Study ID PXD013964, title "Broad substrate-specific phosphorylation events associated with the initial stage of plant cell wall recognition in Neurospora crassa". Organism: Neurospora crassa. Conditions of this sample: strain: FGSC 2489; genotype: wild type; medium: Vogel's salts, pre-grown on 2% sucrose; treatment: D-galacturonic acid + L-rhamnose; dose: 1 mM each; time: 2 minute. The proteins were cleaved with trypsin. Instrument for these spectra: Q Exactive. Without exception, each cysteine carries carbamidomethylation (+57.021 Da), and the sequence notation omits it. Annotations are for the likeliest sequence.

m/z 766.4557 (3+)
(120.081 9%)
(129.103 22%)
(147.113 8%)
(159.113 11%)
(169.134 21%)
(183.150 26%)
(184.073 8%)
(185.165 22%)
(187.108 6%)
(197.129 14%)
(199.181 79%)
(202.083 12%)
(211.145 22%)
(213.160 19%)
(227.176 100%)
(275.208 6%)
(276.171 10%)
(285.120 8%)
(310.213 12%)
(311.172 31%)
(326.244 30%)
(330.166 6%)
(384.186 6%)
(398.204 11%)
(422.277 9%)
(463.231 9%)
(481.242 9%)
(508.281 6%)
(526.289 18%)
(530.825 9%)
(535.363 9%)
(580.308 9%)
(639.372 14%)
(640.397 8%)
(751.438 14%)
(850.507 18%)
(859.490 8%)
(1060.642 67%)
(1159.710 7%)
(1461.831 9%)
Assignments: y1 147.113; y2 275.208; y3 422.277; y4 535.363; y6 751.438; y7 850.507; y9 1060.642; y9++ 530.825; y10 1159.710; y13 1461.831; b2 227.176; b3 326.244; y1-H2O 129.103; a2 199.181; VS-CO internal 159.113; PV-CO internal 169.134; PI-CO internal 183.150; SN-H2O internal 184.073; LV-CO internal 185.165; VS internal 187.108; PV internal 197.129; SN internal 202.083; PI internal 211.145; LV internal 213.160; FK internal 276.171; VPI internal 310.213; NPV internal 311.172; SEI internal 330.166; SNPV internal 398.204; PIVSE internal 526.289; PIVSEI internal 639.372; immonium F 120.081
Shortlist: {"ILVISNPVNSTVPIVSEIFKK": "99%"}
Modified residues: none
Molecular formula: C107H181N25O30
Calculated monoisotopic mass: 2296.3406 Da
Backbone bonds with an ion: 11 of 20
Source protein: Malate dehydrogenase (tca-15, Q7S1D6)
Protein positions: 133-153
Protein's organism: Neurospora crassa
Measured neutral mass: 2296.345 Da